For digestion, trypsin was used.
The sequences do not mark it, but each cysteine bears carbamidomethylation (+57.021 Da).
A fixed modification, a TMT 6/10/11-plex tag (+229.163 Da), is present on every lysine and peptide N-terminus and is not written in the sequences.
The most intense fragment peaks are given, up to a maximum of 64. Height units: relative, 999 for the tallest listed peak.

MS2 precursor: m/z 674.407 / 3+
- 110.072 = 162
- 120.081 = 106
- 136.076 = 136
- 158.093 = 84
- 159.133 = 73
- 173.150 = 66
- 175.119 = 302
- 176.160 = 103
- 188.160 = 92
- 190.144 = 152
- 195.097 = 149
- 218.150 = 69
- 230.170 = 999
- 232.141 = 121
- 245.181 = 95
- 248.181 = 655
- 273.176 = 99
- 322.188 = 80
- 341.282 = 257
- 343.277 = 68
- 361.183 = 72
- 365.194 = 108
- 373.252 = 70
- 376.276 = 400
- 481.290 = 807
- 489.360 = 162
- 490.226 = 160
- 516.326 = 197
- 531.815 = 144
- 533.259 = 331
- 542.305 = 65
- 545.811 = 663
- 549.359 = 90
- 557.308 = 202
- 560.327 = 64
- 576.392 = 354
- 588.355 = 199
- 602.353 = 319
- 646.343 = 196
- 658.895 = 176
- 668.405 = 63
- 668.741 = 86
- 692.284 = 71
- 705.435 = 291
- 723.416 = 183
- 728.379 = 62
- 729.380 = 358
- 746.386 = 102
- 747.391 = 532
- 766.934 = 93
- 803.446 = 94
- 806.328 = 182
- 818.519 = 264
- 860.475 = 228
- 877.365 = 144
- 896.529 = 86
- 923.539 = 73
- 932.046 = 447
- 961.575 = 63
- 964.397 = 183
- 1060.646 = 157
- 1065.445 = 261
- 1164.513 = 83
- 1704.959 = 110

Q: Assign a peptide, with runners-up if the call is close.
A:
1. SAKTDEILESLK | 0.99

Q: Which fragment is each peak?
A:
- intact tag, 230.170
- y2^2+, 245.181
- b3^2+, 373.252
- y1, 376.276
- b5^2+, 481.290
- y2, 489.360
- b6^2+, 545.811
- y3, 576.392
- b7^2+, 602.353
- b8^2+, 658.895
- precursor-18^3+, 668.405
- precursor-18^3+ isotope, 668.741
- y4, 705.435
- b9^2+, 723.416
- b10^2+, 766.934
- y5, 818.519
- b5, 961.575
- y7, 1060.646
Probable second peptide in the scan: GMDITIVTSANSDEEGR (3+), giving y1 175.119, y2 232.141, y3 361.183, y4 490.226, b3 533.259, b4 646.343, y6 692.284, b5 747.391, y7 806.328, b6 860.475, y8 877.365, y9 964.397, y10 1065.445, y11 1164.513